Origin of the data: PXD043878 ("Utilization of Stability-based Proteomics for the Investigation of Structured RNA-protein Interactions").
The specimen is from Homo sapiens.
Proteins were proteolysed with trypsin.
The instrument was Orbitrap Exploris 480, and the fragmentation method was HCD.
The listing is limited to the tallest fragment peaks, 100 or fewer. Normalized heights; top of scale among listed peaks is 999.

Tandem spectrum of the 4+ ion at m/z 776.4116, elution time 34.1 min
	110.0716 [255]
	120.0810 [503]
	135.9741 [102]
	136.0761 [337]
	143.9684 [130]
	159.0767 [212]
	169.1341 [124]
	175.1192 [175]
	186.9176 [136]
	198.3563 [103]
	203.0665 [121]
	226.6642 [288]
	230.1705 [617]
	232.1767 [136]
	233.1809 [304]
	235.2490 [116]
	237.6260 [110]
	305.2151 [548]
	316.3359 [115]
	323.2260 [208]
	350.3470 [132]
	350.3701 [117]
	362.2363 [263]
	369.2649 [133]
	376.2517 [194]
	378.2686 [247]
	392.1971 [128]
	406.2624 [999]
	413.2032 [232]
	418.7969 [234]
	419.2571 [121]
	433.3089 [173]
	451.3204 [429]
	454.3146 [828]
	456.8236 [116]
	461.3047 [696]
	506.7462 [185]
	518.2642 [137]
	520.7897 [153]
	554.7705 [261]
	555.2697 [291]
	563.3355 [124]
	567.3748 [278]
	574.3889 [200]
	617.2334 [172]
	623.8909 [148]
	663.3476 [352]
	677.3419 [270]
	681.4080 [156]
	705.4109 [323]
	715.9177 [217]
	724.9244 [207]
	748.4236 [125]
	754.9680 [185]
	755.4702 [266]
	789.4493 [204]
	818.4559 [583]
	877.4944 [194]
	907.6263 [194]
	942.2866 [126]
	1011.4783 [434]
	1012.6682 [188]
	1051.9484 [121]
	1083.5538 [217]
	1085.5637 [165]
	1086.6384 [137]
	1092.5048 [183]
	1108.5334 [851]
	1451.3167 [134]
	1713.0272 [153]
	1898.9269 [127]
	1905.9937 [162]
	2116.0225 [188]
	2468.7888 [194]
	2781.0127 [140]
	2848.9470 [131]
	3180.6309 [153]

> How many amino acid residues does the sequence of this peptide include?
22 residues.

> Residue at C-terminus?
Arginine (R)

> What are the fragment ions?
175.12: y1 | 518.26: y4 | 392.20: y6^2+ | 1011.48: y8 | 1108.53: y9 | 554.77: y9^2+ | 369.26: b1^2+ | 418.80: b2^2+ | 907.63: b3 | 454.31: b3^2+ | 623.89: b6^2+ | 681.41: b7^2+ | 724.92: b8^2+ | 877.49: b11^2+ | 715.92: b8-H2O^2+ | 789.45: b9-H2O^2+ | 818.46: b10-NH3^2+ | 110.07: H immonium | 120.08: F immonium | 305.22: intact tag | 555.27: y9^2+ isotope

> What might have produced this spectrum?
[+304.2071]-K[+304.2071]VAPQNDSFGTQLPPMHQQQSR
Confidence: secure

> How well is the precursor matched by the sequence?
The error is -4.9 ppm relative to the theoretical m/z of 776.4154.

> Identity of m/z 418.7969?
You are looking at b2^2+ at m/z 418.7969, which corresponds to the first 2 residues (KV), charge 2+.

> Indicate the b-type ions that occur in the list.
b1, b2, b3, b6, b7, b8 and b11.

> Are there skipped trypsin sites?
Uncut after K1; total 1.